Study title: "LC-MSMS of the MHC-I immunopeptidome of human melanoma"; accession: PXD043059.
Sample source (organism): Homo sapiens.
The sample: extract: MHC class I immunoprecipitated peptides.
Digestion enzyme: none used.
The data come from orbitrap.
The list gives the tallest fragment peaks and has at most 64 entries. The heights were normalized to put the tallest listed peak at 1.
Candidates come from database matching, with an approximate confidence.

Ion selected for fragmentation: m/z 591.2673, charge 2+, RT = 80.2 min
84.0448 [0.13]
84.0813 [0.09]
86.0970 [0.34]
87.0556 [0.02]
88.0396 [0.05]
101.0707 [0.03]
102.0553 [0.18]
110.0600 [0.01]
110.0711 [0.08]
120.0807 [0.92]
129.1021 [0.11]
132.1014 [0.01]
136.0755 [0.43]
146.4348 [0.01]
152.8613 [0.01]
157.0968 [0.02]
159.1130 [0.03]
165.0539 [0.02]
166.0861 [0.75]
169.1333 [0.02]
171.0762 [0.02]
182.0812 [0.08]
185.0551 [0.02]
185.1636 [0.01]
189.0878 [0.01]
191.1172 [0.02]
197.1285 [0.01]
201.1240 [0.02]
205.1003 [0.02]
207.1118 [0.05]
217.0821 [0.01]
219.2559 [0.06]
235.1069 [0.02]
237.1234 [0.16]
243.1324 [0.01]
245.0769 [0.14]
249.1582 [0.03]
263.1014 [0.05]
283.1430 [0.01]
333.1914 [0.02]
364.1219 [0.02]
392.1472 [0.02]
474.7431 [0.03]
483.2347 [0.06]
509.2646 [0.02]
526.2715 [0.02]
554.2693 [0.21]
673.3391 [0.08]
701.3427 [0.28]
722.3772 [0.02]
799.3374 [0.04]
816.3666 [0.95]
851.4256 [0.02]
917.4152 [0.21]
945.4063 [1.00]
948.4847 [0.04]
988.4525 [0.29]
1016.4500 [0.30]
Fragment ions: y1 +F 166.09, y2 +A 237.12, b3 +RYY 483.23, b4 +A 554.27, b5 +F 701.34, b6 +D 816.37, b7 +E 945.41, b8 +A 1016.45, b6-17 799.34, a7 917.42, a8 988.45, YA-28 internal 207.11, DE-28 internal 217.08, YA internal 235.11, DE internal 245.08, FD internal 263.10, FDE internal 392.15, imm(E-18) 84.04, imm(D) 88.04, imm(E) 102.06, imm(F) 120.08, imm(Y) 136.08
Proposed peptides: {"RYYAFDEAF": "confident, 99%"}
Calculated mass: 1180.5189 Da
Cleavages seen: 6 of 8
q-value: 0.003
From protein: Acidic fibroblast growth factor intracellular-binding protein (FIBP, O43427)
Residues: 95-103
Protein's organism: Homo sapiens
Residues whose order the peaks leave open: R1-Y3